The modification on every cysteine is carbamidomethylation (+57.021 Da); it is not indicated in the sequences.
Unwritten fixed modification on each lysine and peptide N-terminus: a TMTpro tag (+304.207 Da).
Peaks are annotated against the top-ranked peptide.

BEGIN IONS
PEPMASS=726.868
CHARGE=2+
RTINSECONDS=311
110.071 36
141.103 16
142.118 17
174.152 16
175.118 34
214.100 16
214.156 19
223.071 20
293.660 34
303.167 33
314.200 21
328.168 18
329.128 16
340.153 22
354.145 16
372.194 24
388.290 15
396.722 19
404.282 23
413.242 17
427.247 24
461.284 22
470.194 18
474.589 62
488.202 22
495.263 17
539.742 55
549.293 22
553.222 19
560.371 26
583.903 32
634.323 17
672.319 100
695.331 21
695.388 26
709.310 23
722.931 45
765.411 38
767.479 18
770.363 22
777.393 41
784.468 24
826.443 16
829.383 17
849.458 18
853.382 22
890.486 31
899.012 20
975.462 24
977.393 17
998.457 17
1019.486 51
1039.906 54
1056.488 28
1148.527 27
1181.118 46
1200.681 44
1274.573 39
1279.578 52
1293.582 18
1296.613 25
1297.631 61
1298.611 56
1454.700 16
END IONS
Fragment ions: y(1) +R (175.118); y(8) (1019.486); b(2) +ED (549.293); b(4) +LD (777.393); b(5) +I (890.486)
Proposed peptides: {"EDLDIVCER": "90%"}
Elemental formula: C54[13C]7H102N14[15N]2O22S
Theoretical neutral mass: 1451.7251 Da
Bonds covered: 5 of 8
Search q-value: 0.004
Protein match: DNA mismatch repair protein Mlh1 (MLH1, P40692)
Position in protein: 71-79
Order not shown by the fragments: L3-D4, V6-E8

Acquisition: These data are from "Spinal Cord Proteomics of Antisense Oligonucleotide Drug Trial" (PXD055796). Sampled organism(s): Homo sapiens. Proteolysis: trypsin. MS2 spectra: HCD, acquired on Orbitrap Astral.